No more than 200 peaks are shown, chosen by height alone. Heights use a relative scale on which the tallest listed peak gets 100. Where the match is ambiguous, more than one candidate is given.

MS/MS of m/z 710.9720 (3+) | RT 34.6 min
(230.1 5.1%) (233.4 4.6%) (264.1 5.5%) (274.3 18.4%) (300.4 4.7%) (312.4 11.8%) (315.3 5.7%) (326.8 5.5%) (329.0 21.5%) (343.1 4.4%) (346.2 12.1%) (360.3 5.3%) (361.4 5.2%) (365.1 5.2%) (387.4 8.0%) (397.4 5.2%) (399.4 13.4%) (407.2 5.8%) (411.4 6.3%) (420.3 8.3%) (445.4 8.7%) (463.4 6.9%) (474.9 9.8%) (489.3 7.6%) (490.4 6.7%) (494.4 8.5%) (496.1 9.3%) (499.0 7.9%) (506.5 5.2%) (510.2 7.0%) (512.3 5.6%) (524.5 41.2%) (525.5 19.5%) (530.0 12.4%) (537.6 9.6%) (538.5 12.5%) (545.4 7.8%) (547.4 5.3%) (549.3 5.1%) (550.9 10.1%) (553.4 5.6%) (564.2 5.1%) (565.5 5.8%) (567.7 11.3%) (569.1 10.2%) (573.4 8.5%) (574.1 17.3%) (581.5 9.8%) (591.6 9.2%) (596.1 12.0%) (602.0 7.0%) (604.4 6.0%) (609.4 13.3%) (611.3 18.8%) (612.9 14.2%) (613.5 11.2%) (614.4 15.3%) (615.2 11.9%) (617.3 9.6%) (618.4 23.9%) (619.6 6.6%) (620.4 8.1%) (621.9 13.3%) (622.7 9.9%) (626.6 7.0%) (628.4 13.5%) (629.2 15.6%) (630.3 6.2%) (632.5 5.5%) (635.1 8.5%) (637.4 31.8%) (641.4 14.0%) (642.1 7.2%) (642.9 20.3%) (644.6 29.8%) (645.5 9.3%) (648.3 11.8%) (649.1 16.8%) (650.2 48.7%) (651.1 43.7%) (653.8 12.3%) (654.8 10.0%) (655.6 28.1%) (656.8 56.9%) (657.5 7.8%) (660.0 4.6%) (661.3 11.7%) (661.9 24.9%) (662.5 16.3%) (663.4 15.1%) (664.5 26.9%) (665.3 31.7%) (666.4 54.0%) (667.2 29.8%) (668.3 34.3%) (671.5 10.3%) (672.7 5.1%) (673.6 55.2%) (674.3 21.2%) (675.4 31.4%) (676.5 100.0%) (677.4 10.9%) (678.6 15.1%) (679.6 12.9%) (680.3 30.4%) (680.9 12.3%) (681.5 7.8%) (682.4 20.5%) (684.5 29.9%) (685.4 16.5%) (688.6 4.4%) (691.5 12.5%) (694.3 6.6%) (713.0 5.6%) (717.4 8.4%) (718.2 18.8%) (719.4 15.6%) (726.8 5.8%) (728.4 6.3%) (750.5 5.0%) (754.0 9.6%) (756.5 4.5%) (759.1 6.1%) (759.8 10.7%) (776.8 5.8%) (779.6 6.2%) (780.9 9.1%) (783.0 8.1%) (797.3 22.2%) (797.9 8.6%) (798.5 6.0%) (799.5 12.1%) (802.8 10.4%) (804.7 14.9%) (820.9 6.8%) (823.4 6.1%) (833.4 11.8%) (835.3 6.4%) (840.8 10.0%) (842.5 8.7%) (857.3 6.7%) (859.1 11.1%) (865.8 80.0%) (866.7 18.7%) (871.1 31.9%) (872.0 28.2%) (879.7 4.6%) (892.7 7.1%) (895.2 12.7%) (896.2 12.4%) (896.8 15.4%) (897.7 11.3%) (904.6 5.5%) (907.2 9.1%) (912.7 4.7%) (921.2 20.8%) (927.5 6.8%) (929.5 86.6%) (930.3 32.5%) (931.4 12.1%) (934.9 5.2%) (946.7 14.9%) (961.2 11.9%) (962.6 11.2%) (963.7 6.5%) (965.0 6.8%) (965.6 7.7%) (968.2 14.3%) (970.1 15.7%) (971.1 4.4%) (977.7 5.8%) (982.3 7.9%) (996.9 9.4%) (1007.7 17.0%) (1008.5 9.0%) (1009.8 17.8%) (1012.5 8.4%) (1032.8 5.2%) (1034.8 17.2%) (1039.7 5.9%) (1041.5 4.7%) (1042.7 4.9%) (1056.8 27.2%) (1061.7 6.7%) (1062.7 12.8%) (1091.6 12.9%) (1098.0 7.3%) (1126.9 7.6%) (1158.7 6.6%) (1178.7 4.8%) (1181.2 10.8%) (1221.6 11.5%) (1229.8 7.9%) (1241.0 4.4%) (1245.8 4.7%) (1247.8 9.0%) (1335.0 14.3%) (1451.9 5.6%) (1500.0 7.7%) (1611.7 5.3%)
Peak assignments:
- 524.5: y4
- 637.4: y5 +I
- 1056.8: y8 +C(cam)VC(cam)
- 661.9: y10^2+ +HE
- 1451.9: y11 +E
- 865.8: y13^2+ +YD
- 929.5: y14^2+ +K
- 1009.8: y15^2+ +C(cam)
- 673.6: y15^3+
- 274.3: b2 +IC(cam)
- 565.5: b4 +KY
- 680.3: b5 +D
- 538.5: b8^2+ +EHE
- 618.4: b9^2+ +C(cam)
- 668.3: b10^2+ +V
- 804.7: b12^2+ +C(cam)I
- 506.5: y4-H2O
- 547.4: b4-H2O
- 620.4: y14^3+ or y5-NH3
- 525.5: y4 iso1
Possible peptides:
* IC(cam)KYDEHEC(cam)VC(cam)IYEGR, 99%
Mods: carbamidomethylation on C2, carbamidomethylation on C9 and carbamidomethylation on C11 | Molecular formula: C89H135N25O30S3 | Bond coverage: 11 of 15 | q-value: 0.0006 | Residues the ladder does not order: H7-E8, Y13-R16

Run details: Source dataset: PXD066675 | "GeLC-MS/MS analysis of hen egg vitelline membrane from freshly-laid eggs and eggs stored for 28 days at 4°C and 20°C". Species sampled: Gallus gallus. The study asks how the proteome of the hen egg vitelline membrane changes during 28 days of egg storage at 4 °C and at 20 °C. Membranes from freshly laid eggs and from stored eggs were pooled (six pools of four eggs per condition) and analysed by label-free GeLC-MS/MS in technical triplicate. Sample details: strain: Lohmann Tradition laying hens; material: egg vitelline membrane; time: 28 days storage; treatment: storage at 20 °C. The digest was prepared with trypsin. Which instrument? LTQ Orbitrap Velos. Low-resolution MS/MS; allow 0.5 m/z on fragment masses.